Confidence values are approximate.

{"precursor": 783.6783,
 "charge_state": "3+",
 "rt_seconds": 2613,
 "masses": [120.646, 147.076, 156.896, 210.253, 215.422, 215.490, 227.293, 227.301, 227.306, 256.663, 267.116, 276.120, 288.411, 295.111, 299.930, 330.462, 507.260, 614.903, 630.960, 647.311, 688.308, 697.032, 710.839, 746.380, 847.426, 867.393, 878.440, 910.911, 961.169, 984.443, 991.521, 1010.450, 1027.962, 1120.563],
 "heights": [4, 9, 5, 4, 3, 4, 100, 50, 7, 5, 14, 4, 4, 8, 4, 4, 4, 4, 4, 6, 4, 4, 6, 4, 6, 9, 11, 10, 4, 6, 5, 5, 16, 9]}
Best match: M(ox)FSFSGFDSTNQHTVQTENR
Match confidence: 0.90
Mods: oxidation on M1
Theoretical neutral mass: 2348.0128 Da
Precursor mass error: +0.1 ppm
Explained intensity: 22%
Protein match: DnaJ homolog subfamily B member 9 (DNAJB9, Q9UBS3)
Protein positions: 176-195
Observed mass: 2348.013 Da
Stretches of unproven order: M1-F2, G6-H13, Q16-R20
Peak labels:
| m/z | ion |
|---|---|
| 1027.962 | y18++ |
| 267.116 | a2 |
| 910.911 | y16++ |
| 867.393 | y15++ |
| 295.111 | b2 |
| 847.426 | y7 |
| 984.443 | y17++ |
| 647.311 | y5 |
| 746.380 | y6 |

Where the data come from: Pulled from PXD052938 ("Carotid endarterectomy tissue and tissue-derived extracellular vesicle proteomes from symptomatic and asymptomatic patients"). The sample was taken from Homo sapiens. The digest was prepared with trypsin. The peptide ions were fragmented by HCD; the mass spectrometer was Orbitrap Exploris 480.